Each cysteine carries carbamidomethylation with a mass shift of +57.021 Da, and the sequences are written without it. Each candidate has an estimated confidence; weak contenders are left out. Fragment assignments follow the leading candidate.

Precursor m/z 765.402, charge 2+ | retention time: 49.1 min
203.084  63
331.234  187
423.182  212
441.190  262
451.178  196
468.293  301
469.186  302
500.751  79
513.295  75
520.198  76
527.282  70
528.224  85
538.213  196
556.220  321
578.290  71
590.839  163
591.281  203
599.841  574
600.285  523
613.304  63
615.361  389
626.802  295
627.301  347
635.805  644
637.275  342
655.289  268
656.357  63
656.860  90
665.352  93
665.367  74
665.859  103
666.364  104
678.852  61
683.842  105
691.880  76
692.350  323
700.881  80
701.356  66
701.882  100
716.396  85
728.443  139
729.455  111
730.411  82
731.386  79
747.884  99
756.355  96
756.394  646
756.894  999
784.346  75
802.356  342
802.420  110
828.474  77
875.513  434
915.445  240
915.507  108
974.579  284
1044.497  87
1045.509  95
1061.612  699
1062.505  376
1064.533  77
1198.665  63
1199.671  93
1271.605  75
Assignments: {"y3": 331.234, "y4": 468.293, "y5": 615.361, "y6": 728.443, "y7": 875.513, "y8": 974.579, "y9": 1061.612, "y10": 1198.665, "y10++": 599.841, "y11++": 665.367, "y12++": 700.881, "b4": 469.186, "b5": 556.220, "b6": 655.289, "b7": 802.356, "b8": 915.445, "b9": 1062.505, "b10++": 600.285, "b11++": 635.805, "b12++": 692.350, "y10-H2O++": 590.839, "y11-H2O++": 656.357, "y12-H2O++": 691.880, "b4-H2O": 451.178, "b5-H2O": 538.213, "b6-H2O": 637.275, "b7-H2O": 784.346, "b9-H2O": 1044.497, "b10-H2O++": 591.281, "b11-H2O++": 626.802, "a4": 441.190, "a5": 528.224, "prec-H2O++": 756.394, "prec-NH3++": 756.894, "internal AM": 203.084, "b11-H2O++ 13C": 627.301, "y11-H2O++ 13C": 656.860, "b9-H2O 13C": 1045.509, "y10 13C": 1199.671}
Best match: EAMHSVFLFHAIK
ID confidence: confident
Chemical formula: C72H108N18O17S
Calculated mass: 1528.7861 Da
Cleavages seen: 12 of 12
Precursor neutral mass: 1528.789 Da

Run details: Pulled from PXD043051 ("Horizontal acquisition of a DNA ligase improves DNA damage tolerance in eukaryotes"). Source species: Adineta vaga. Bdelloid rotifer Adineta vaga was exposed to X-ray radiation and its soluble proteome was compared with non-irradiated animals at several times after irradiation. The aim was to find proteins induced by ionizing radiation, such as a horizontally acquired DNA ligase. Digested with trypsin. The instrument used was timsTOF Pro.